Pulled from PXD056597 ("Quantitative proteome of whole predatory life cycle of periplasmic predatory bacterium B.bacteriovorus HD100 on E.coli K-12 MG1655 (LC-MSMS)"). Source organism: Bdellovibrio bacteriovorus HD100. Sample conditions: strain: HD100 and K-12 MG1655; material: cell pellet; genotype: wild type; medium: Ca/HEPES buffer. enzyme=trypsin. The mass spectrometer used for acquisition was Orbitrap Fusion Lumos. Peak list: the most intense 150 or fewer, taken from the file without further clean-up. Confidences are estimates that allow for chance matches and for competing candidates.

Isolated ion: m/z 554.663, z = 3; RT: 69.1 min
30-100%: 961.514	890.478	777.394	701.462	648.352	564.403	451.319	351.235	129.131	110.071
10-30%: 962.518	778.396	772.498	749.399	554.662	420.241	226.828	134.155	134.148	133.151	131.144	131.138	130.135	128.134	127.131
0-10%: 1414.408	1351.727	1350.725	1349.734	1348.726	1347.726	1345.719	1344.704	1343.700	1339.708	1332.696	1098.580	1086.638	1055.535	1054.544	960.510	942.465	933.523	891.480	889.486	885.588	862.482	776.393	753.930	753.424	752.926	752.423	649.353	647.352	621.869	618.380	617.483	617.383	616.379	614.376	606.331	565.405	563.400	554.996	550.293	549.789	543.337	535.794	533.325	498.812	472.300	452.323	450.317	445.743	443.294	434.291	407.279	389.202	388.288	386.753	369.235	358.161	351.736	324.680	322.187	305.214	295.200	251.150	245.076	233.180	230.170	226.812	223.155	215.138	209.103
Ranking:
1. [+304.2071]-DLDEIAHLK[+304.2071], very strong
Modifications: a TMTpro tag on the N-terminus and a TMTpro tag on K9
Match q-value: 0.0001
Protein: Methylmalonate-semialdehyde dehydrogenase (mmsA, Q6MMT9)
Residues: 86-94
Neutral mass: 1660.967 Da
Stretches of unproven order: none
Fragment assignments: 451.319 is y1+; 564.403 is y2+; 701.462 is y3+; 351.235 is y3++; 772.498 is y4+; 386.753 is y4++; 885.588 is y5+; 443.294 is y5++; 621.869 is y8++; 420.241 is b1+; 533.325 is b2+; 648.352 is b3+; 777.394 is b4+; 890.478 is b5+; 961.514 is b6+; 1098.580 is b7+; 549.789 is b7++; 606.331 is b8++; 434.291 is y1-NH3+; 498.812 is y6-H2O++; 749.399 is a4+; 862.482 is a5+; 933.523 is a6+; 554.662 is parent+++; 209.103 is internal-AH; 223.155 is internal-HL-CO; 245.076 is internal-DE; 251.150 is internal-HL; 322.187 is internal-IAH; 358.161 is internal-LDE; 110.071 is H immonium; 305.214 is tag ion; 127.131 is tag reporter; 128.134 is tag reporter; 129.131 is tag reporter; 130.135 is tag reporter; 131.138 is tag reporter; 131.144 is tag reporter; 133.151 is tag reporter; 134.148 is tag reporter; 134.155 is tag reporter; 351.736 is y3++ isotope; 452.323 is y1+ isotope; 550.293 is b7++ isotope; 554.996 is parent+++ isotope; 565.405 is y2+ isotope; 649.353 is b3+ isotope; 778.396 is b4+ isotope; 891.480 is b5+ isotope; 962.518 is b6+ isotope